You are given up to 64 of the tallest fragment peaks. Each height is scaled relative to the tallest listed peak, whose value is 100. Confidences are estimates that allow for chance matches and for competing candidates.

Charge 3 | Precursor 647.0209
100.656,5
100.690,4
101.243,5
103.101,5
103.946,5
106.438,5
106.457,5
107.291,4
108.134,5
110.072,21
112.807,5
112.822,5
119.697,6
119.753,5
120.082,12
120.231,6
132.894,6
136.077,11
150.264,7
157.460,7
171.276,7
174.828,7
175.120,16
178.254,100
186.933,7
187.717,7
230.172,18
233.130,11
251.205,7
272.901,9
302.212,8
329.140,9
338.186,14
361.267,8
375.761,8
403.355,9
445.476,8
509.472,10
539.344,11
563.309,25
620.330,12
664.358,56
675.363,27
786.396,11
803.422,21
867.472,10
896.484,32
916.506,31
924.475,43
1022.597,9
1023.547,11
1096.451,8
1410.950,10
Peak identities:
mz,ion
175.120,y1
338.186,y2
675.363,y5
803.422,y6
916.506,y7
563.309,b3
664.358,b4
924.475,b6
1023.547,b7
786.396,y6-NH3
896.484,a6
110.072,imm(H)
120.082,imm(F)
136.077,imm(Y)
230.172,cleaved tag
First choice: (+229.16)-FGETPYVLQSLHYR
Confidence: 0.99
Close rivals: none
Modifications: a TMT 6/10/11-plex tag on the N-terminus | Precursor error: +10.6 ppm | Matched intensity: 48% | Backbone bonds with an ion: 8 of 13 | Source protein: NADH dehydrogenase (Quinone) (Dhaf_4288, B8FUM3) | Observed mass: 1938.041 Da

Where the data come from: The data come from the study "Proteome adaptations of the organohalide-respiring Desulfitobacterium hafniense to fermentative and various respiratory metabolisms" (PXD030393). This sample is of Desulfitobacterium hafniense DCB-2 origin. Experimental condition: strain: DCB-2; material: cells; extract: OFF-Gel peptide fraction; fraction: 09. The peptides come from proteins digested with trypsin. Instrument: Orbitrap Fusion Lumos (fragmentation by HCD).